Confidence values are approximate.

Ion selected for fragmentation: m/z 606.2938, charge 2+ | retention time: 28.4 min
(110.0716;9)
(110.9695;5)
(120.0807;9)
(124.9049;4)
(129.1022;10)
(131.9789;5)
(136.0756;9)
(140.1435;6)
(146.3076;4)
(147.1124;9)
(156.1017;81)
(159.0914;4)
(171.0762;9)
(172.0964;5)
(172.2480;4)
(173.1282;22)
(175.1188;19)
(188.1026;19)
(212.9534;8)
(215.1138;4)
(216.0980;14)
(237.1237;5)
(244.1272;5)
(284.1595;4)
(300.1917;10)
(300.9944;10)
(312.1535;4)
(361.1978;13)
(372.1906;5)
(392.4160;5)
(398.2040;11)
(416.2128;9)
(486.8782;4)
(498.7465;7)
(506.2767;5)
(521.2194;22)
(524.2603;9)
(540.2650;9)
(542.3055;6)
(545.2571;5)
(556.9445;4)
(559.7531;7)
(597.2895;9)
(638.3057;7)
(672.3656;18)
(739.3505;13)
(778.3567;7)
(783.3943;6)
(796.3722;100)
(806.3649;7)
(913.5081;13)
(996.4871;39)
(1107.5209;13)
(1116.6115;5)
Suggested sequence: NTK(+72.02)GTNYWR
Confidence in the match: 0.90
Error: -0.0 ppm
Matched intensity: 46%
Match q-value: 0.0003
Protein match: Protein disulfide-isomerase (LOC113211070, A0A6J1SW56)
Residues: 267-275
Fragment ions: 175.1188 [y1], 361.1978 [y2], 524.2603 [y3], 638.3057 [y4], 739.3505 [y5], 796.3722 [y6], 996.4871 [y7], 498.7465 [y7 2+], 216.0980 [b2], 416.2128 [b3], 237.1237 [b4 2+], 778.3567 [y6-H2O], 540.2650 [y8-H2O 2+], 398.2040 [b3-H2O], 188.1026 [a2], 597.2895 [parent-H2O 2+], 136.0756 [imm. Y], 159.0914 [imm. W]

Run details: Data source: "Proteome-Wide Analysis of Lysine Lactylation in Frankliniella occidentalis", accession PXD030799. Sample origin: Frankliniella sp. BIOUG14947-G11. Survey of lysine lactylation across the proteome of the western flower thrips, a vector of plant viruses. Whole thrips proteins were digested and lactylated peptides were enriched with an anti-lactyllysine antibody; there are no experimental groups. The sample: material: whole insect; extract: anti-lactyllysine immunoaffinity enrichment. Cleavage enzyme: trypsin. The peptide ions were fragmented by HCD; the mass spectrometer was Q Exactive HF.